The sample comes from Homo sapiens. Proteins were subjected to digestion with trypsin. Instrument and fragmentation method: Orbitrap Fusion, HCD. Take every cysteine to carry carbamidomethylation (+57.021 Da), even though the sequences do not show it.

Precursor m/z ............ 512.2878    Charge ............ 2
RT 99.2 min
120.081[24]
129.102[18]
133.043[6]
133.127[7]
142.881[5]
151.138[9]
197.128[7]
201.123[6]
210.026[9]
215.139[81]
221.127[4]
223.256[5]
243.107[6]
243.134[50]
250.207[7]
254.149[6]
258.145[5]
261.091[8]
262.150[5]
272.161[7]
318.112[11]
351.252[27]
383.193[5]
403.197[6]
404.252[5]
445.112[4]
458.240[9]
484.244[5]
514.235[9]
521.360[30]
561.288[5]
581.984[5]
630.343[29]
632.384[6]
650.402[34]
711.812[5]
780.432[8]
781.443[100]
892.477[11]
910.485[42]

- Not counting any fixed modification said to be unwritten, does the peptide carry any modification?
  Yes. What should be reported: a SILAC label on K9.

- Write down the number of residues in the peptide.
  It has 9 residues.

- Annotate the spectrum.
  151.138 y1+ | 250.207 y2+ | 351.252 y3+ | 521.360 y5+ | 650.402 y6+ | 781.443 y7+ | 910.485 y8+ | 243.134 b2+ | 133.127 y1-H2O+ | 892.477 y8-H2O+ | 215.139 a2+ | 201.123 int TV | 254.149 int GIT-H2O | 261.091 int EM | 272.161 int GIT | 318.112 int MEG

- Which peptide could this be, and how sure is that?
  LEMEGITVK[Label:2H(4)] (confidence 0.99)

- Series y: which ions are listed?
  y1, y2, y3, y5, y6, y7 and y8.

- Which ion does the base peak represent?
  m/z 781.443 is assigned as y7+, that is, the last 7 residues (MEGITVK), charge 1+.

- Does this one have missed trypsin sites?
  Missed cleavages: none.

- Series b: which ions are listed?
  b2.